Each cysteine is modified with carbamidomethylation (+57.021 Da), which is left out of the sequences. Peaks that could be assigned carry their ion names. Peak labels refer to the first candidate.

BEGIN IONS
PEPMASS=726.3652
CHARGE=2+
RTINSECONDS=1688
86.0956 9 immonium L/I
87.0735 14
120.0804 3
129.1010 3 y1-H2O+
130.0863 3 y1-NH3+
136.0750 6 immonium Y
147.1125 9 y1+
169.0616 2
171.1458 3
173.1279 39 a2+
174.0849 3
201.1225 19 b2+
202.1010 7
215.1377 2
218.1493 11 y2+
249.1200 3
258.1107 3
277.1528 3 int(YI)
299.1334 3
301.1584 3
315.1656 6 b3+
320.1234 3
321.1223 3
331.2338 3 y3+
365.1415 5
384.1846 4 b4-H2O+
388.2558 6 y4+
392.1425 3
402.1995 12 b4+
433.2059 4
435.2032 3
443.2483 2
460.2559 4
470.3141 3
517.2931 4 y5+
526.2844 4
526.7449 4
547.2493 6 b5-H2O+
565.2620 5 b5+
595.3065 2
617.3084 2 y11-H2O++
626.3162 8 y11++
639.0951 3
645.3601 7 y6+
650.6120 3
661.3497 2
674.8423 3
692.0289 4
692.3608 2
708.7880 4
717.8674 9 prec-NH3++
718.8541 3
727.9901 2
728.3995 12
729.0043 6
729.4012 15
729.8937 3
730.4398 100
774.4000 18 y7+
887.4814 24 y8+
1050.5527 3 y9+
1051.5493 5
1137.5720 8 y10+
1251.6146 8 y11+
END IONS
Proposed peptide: SLNSYIEQEGLAK [0.99]
PTMs: none
Formula: C63H102N16O23
Precursor error: -10.0 ppm
Bond coverage: 11 of 12
From protein: DNA gyrase subunit B (gyrB, A0A7L9GJ24)
Position in protein: 294-306
Taxon: Pseudomonas taiwanensis
Precursor neutral mass: 1450.716 Da
Order not fixed by the main ion series: S1-L2

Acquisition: Sample origin: Pseudomonas taiwanensis. Recorded for this sample: strain: VLB120; material: cells. Protein digestion was performed with trypsin. Acquisition instrument: 6550 iFunnel Q-TOF LC/MS.